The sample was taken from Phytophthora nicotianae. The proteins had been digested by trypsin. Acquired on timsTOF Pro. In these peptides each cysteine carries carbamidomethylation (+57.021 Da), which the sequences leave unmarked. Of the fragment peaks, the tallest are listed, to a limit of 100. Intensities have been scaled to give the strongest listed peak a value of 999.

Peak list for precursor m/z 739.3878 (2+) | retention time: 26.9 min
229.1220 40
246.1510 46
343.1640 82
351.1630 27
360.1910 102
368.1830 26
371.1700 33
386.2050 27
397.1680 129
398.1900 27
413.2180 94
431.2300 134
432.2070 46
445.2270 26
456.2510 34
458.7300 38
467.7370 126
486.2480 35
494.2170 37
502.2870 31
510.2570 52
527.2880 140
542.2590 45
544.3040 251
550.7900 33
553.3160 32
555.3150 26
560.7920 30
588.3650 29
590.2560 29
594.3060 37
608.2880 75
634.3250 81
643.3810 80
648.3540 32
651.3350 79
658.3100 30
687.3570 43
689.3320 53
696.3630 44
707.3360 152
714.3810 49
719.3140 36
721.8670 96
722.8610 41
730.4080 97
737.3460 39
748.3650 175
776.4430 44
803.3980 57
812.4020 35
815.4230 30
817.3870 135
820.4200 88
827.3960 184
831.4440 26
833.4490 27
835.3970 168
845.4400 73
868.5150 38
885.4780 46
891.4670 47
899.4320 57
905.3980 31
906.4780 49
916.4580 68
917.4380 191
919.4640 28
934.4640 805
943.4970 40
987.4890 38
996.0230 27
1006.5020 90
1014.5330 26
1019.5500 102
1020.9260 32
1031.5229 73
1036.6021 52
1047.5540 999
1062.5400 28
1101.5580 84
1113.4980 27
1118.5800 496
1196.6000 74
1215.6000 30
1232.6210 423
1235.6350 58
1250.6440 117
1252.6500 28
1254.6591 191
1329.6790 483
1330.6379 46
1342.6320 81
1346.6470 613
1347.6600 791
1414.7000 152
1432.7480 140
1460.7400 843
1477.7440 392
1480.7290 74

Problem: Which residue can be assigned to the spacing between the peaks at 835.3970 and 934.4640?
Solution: It works out to 99.0670, which fits valine (V) (residue mass 99.0684).

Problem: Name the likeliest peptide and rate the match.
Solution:
#1 NIDKYNSVIANNI (99%)

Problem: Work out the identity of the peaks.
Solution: 229.1220 -> y(2)-NH3 | 343.1640 -> b(3) | 360.1910 -> y(3) | 413.2180 -> y(4)-H2O | 431.2300 -> y(4) | 458.7300 -> b(8)-H2O++ | 467.7370 -> b(8)++ | 527.2880 -> y(5)-NH3 | 544.3040 -> y(5) | 550.7900 -> b(10)-H2O++ | 634.3250 -> b(5) | 643.3810 -> y(6) | 730.4080 -> y(7) | 748.3650 -> b(6) | 817.3870 -> b(7)-H2O | 835.3970 -> b(7) | 916.4580 -> b(8)-H2O | 917.4380 -> b(8)-NH3 | 934.4640 -> b(8) | 1019.5500 -> a(9) | 1047.5540 -> b(9) | 1101.5580 -> b(10)-NH3 | 1118.5800 -> b(10) | 1215.6000 -> b(11)-NH3 | 1232.6210 -> b(11) | 1250.6440 -> y(11) | 1346.6470 -> b(12) | 1347.6600 -> b(12) M+1

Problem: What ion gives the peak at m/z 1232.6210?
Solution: Assignment for m/z 1232.6210: b(11), i.e. the first 11 residues (NIDKYNSVIAN), charge 1+.

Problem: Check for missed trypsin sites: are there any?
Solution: 1, after K4.

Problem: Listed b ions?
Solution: b3, b5, b6, b7, b8, b9, b10, b11 and b12.

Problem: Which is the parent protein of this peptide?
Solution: cAMP-dependent protein kinase regulatory subunit (AM587_10007020, W2MD97), residues 382 to 394 (shared; other genes: 1).